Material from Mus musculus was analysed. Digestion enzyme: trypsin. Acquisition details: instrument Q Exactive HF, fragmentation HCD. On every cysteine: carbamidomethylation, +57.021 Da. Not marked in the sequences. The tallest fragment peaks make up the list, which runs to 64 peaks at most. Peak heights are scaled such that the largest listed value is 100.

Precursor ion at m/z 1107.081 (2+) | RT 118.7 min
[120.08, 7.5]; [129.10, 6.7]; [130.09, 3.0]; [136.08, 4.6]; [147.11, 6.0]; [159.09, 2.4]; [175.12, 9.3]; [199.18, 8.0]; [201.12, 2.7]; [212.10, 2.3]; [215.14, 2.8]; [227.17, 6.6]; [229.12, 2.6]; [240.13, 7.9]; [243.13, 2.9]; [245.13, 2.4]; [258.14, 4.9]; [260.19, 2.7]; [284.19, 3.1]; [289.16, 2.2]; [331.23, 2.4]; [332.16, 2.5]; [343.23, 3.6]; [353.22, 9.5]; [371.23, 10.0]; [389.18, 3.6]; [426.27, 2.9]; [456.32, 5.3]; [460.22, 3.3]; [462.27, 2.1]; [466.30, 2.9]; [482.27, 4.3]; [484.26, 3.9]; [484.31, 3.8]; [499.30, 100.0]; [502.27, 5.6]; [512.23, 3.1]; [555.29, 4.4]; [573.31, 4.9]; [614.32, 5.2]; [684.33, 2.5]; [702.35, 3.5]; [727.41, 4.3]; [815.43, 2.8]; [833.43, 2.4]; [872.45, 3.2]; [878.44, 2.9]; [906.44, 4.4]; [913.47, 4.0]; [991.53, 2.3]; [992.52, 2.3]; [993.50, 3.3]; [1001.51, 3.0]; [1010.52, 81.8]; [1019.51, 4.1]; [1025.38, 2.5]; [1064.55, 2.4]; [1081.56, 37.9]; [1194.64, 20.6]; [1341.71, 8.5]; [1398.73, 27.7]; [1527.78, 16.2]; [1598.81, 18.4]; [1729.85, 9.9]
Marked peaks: [(175.12, "y1 +R"), (289.16, "y2 +N"), (499.30, "y4 +PL"), (614.32, "y5 +D"), (727.41, "y6 +I"), (913.47, "y8 +GE"), (1010.52, "y9 +P"), (1081.56, "y10 +A"), (1194.64, "y11 +L"), (1341.71, "y12 +F"), (1398.73, "y13 +G"), (1527.78, "y14 +E"), (1598.81, "y15 +A"), (1729.85, "y16 +M"), (227.17, "b2 +IL"), (284.19, "b3 +G"), (371.23, "b4 +S"), (484.31, "b5 +L"), (815.43, "b8 +MAE"), (872.45, "b9 +G"), (1019.51, "b10 +F"), (482.27, "y4-NH3"), (992.52, "y9-H2O"), (993.50, "y9-NH3"), (353.22, "b4-H2O"), (466.30, "b5-H2O"), (1001.51, "b10-H2O"), (199.18, "a2"), (343.23, "a4"), (456.32, "a5"), (991.53, "a10"), (201.12, "internal-SL"), (215.14, "internal-EI-CO"), (229.12, "internal-ID"), (240.13, "internal-LGS-H2O"), (243.13, "internal-EI"), (245.13, "internal-LM"), (258.14, "internal-LGS"), (332.16, "internal-SLM"), (389.18, "internal-GSLM"), (512.23, "internal-PGEID"), (120.08, "Imm-F")]
Match: ILGSLMAEGFLAPGEIDPLNR
Est. probability: 99%
Modified residues: none | Formula: C99H161N25O30S | Calculated monoisotopic mass: 2212.1562 Da | Share of listed intensity explained: 86% | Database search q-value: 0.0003 | Organism: Mus musculus | Measured neutral mass: 2212.147 Da | Specificity: one end was not made by the enzyme | Order not shown by the fragments: G14-E15, P18-L19